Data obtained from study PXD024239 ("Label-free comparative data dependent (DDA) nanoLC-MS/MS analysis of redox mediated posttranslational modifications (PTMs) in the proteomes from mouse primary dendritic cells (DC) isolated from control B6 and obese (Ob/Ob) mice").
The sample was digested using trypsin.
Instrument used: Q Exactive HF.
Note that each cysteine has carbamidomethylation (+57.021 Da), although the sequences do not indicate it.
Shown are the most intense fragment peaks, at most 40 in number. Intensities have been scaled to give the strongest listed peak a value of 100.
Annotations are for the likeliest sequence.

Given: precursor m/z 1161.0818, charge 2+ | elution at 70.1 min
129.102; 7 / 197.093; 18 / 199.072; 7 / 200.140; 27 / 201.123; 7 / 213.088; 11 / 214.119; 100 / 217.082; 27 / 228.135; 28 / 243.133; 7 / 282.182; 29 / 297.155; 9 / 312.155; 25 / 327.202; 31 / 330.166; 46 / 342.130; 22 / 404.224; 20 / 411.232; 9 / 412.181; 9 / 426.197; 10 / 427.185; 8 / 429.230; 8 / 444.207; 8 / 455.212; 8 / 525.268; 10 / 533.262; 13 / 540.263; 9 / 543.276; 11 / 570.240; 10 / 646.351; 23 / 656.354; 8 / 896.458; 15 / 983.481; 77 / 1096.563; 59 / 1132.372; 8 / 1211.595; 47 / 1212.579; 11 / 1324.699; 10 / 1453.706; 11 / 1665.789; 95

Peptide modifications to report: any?
Negative.

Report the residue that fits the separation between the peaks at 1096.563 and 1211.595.
The separation is 115.032, consistent with aspartate (D) at residue mass 115.027.

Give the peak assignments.
m/z 197.093: b2-NH3
m/z 199.072: int(SE-H2O)
m/z 200.140: int(NI-CO)
m/z 201.123: int(IS)
m/z 213.088: int(PD)
m/z 214.119: b2
m/z 217.082: int(SE)
m/z 228.135: int(NI)
m/z 243.133: int(EL)
m/z 312.155: int(ISE-H2O)
m/z 327.202: b3
m/z 330.166: int(ISE)
m/z 342.130: int(PDE)
m/z 404.224: y3
m/z 444.207: int(NISE)
m/z 455.212: int(ELPD)
m/z 525.268: b5-H2O
m/z 533.262: y4
m/z 543.276: b5
m/z 570.240: int(PDEID)
m/z 646.351: y5
m/z 656.354: b6
m/z 896.458: y7
m/z 983.481: y8
m/z 1096.563: y9
m/z 1211.595: y10
m/z 1324.699: y11
m/z 1453.706: y12
m/z 1665.789: y14

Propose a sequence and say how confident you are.
VNISELPDEIDISSYIEQTR
Est. probability: 99%
Other candidates: -

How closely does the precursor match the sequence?
Calculated m/z 1161.0790 implies an error of +2.4 ppm.

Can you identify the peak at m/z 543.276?
The ion b5 gives the peak at m/z 543.276; it corresponds to the first 5 residues (VNISE), charge 1+.